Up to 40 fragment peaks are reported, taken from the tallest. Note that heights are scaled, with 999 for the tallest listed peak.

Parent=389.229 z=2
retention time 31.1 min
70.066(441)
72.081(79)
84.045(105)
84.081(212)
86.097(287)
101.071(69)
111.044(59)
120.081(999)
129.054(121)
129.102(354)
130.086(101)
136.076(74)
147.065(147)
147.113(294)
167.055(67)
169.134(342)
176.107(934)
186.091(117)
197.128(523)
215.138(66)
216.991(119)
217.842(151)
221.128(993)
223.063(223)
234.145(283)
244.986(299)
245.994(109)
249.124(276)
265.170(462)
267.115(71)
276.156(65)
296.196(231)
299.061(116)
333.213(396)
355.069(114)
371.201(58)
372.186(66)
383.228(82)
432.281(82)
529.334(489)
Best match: FTPVVSK (confident)
PTMs: none; Theoretical neutral mass: 776.4432 Da; Backbone bonds with an ion: 5 of 6; Protein's organism: Mus musculus; Measured neutral mass: 776.443 Da; Order not shown by the fragments: F1-T2
Explained peaks:
ion	m/z
P immonium	70.066
V immonium	72.081
K-17 immonium	84.081
F immonium	120.081
y1-18	129.102
y1-17	130.086
y1	147.113
int(PV-28)	169.134
int(PV)	197.128
a2	221.128
y2	234.145
b2	249.124
y5(2+)	265.170
int(PVV)	296.196
y3	333.213
int(PVVS)	383.228
y4	432.281
y5	529.334

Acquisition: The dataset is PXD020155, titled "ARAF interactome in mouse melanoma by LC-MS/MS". Species sampled: Mus musculus. Recorded for this sample: strain: NRAS-mutated mouse melanoma cells; material: cultured melanoma cells; medium: HAM F-12 with 10% fetal bovine serum; extract: anti-ARAF immunoprecipitation, on-bead tryptic digest. Digested with trypsin. Fragmentation was carried out by HCD, with Q Exactive HF-X as the instrument.